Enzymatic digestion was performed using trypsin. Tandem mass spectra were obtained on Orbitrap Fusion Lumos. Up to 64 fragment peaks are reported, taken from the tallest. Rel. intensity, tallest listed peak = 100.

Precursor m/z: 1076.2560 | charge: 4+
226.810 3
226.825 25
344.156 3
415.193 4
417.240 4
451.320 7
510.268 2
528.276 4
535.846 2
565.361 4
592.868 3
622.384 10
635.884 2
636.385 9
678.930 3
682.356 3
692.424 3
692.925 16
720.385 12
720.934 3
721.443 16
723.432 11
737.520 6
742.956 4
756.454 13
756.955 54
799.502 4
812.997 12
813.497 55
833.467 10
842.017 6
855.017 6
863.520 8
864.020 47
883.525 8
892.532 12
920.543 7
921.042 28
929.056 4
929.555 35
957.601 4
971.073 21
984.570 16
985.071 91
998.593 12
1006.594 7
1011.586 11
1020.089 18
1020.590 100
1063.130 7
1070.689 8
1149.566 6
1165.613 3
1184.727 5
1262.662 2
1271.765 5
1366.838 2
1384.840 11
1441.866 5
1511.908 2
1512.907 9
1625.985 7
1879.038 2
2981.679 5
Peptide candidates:
- [+304.2071]-GETQINSDLTGYGQWEYNFQGNNSEGADAQTGNK[+304.2071] (good, 90%)
Formula: C171[13C]14H275N47[15N]4O67; Calculated mass: 4301.0030 Da; Cleavages seen: 9 of 33
Labelled peaks: 720.385 is b4 | 723.432 is y4 | 622.384 is y3 | 833.467 is b5 | 451.320 is y1 | 1149.566 is b8 | 417.240 is y5-H2O(2+) | 565.361 is y2 | 1165.613 is y9 | 1262.662 is b9